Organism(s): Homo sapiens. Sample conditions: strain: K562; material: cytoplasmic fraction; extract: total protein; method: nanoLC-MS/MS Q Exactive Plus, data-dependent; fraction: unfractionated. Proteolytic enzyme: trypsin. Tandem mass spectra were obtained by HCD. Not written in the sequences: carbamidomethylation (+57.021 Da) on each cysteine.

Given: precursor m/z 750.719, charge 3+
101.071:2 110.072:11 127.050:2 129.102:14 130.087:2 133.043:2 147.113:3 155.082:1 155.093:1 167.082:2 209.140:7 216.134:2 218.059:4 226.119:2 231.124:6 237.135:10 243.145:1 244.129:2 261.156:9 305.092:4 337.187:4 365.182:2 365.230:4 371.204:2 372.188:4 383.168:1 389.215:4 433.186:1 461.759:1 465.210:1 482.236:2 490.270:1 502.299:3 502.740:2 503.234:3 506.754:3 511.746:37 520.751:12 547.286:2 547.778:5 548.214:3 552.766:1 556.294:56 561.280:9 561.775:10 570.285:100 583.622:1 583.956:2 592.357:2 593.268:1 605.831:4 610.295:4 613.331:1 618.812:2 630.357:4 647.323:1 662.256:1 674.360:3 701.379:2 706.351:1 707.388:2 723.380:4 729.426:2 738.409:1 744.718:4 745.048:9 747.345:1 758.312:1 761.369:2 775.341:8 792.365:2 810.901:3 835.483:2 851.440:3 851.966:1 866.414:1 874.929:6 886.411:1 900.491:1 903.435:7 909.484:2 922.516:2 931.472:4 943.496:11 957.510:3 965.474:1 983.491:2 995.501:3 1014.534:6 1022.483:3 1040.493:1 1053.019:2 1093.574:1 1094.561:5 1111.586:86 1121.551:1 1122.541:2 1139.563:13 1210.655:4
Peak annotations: 147.113: y1 +K | 261.156: y2 +N | 389.215: y3 +Q | 502.299: y4 +I | 630.357: y5 +Q | 729.426: y6 +V | 900.491: y8 +GN | 957.510: y9 +G | 1014.534: y10 +G | 1111.586: y11 +P | 556.294: y11++ | 1210.655: y12 +V | 605.831: y12++ | 674.360: y13++ +H | 738.409: y14++ +K | 851.966: y16++ +NI | 909.484: y17++ +D | 218.059: b2 +CG | 305.092: b3 +S | 433.186: b4 +K | 548.214: b5 +D | 662.256: b6 +N | 775.341: b7 +I | 903.435: b8 +K | 1040.493: b9 +H | 520.751: b9++ | 1139.563: b10 +V | 570.285: b10++ | 618.812: b11++ +P | 647.323: b12++ +G | 761.369: b15++ +GGN | 810.901: b16++ +V | 874.929: b17++ +Q | 931.472: b18++ +I | 995.501: b19++ +Q | 129.102: y1-H2O | 130.087: y1-NH3 | 243.145: y2-H2O | 244.129: y2-NH3 | 371.204: y3-H2O | 372.188: y3-NH3 | 613.331: y5-NH3 | 1094.561: y11-NH3 | 547.778: y11-NH3++ | 758.312: b7-NH3 | 886.411: b8-NH3 | 1022.483: b9-H2O | 511.746: b9-H2O++ | 1121.551: b10-H2O | 1122.541: b10-NH3 | 561.280: b10-H2O++ | 561.775: b10-NH3++ | 610.295: b11-NH3++ | 866.414: b17-NH3++ | 133.043: a1 | 747.345: a7 | 744.718: parent-H2O+++ | 745.048: parent-NH3+++ | 155.082: internal PG | 209.140: internal HV-CO | 216.134: internal SK | 237.135: internal HV | 365.230: internal KHV | 383.168: internal PGGGN | 482.236: internal PGGGNV | 101.071: immonium Q | 110.072: immonium H
Candidate: CGSKDNIKHVPGGGNVQIQNK
Est. probability: 0.99
Modified residues: only the fixed ones
Chemical formula: C93H156N32O31S
Theoretical neutral mass: 2249.1335 Da
Explained intensity: 88%
Bonds covered: 18 of 20
Source protein: Microtubule-associated protein 4 (MAP4, P27816)
Position in protein: 1008-1028
Precursor neutral mass: 2249.135 Da